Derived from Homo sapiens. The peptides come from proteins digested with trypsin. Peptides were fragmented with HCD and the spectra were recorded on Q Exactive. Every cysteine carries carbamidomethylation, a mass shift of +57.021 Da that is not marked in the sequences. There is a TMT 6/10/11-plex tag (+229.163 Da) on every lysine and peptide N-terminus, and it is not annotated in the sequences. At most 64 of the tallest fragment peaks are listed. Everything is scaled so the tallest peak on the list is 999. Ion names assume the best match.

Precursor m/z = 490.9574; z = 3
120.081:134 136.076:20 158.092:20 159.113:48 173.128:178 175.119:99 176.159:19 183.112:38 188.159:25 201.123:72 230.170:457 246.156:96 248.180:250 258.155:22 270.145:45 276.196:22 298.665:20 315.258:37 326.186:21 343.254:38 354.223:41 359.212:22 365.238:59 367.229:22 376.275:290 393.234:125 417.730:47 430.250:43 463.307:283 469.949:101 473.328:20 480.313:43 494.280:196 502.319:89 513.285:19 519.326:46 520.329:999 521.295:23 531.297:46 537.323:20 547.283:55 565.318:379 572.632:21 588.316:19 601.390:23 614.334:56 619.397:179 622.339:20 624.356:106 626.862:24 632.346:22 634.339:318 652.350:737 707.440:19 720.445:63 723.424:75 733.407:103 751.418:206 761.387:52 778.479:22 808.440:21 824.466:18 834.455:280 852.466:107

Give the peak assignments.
[(136.076, "Y immonium"), (173.128, "internal-VT-CO"), (183.112, "internal-VT-H2O"), (201.123, "internal-VT"), (230.170, "whole tag"), (365.238, "a1"), (376.275, "y1"), (393.234, "b1"), (463.307, "y2"), (494.280, "b2"), (502.319, "y3-H2O"), (520.329, "y3"), (537.323, "a3"), (565.318, "b3"), (601.390, "y4-H2O"), (619.397, "y4"), (624.356, "a4"), (634.339, "b4-H2O"), (652.350, "b4"), (720.445, "y5"), (723.424, "a5"), (733.407, "b5-H2O"), (751.418, "b5"), (824.466, "a6"), (834.455, "b6-H2O"), (852.466, "b6")]

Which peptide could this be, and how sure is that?
YTASVTVGSK, confident

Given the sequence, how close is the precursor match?
From the calculated m/z, 490.9571, an error of +0.6 ppm follows.

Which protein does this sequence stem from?
Rho-related GTP-binding protein RhoF (RHOF, Q9HBH0), residues 56 to 65.